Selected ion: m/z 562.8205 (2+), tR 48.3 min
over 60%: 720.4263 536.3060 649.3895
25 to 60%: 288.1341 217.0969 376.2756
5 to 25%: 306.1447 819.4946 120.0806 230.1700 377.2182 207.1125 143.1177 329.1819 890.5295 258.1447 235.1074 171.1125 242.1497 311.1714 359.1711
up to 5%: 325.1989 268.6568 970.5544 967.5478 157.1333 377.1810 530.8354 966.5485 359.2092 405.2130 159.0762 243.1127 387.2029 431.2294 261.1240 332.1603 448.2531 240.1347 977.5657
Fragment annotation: 376.28 y1; 536.31 y2; 649.39 y3; 720.43 y4; 819.49 y5; 890.53 y6; 977.57 y7; 235.11 b2; 306.14 b3; 405.21 b4; 217.10 b2-H2O; 288.13 b3-H2O; 387.20 b4-H2O; 207.11 a2; 377.22 a4; 143.12 int. AV-CO; 159.08 int. SA; 171.11 int. AV; 240.13 int. SAV-H2O; 242.15 int. AVA; 258.14 int. SAV; 329.18 int. SAVA; 120.08 F immonium; 230.17 cleaved tag
Candidate sequences:
#1 FSAVALC(+57.02)K(+229.16) (prob. 0.99)
Mods: carbamidomethylation on C7 and a TMT 6/10/11-plex tag on K8
Calculated mass: 1123.6263 Da
Mass error: +0.2 ppm
Cleavages seen: 7 of 7
Source protein: Ubiquitin carboxyl-terminal hydrolase (UCHL1, A0ABI7ZPN9)
Residues: 338-345
Organism: Felis catus
Neutral mass: 1123.626 Da
Order taken from the database: none

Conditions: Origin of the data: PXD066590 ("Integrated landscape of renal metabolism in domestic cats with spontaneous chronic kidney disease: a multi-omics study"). Sample: Felis catus. Conditions of this sample: material: kidney medulla. Protein digestion was performed with trypsin. Recorded on Orbitrap Fusion Lumos.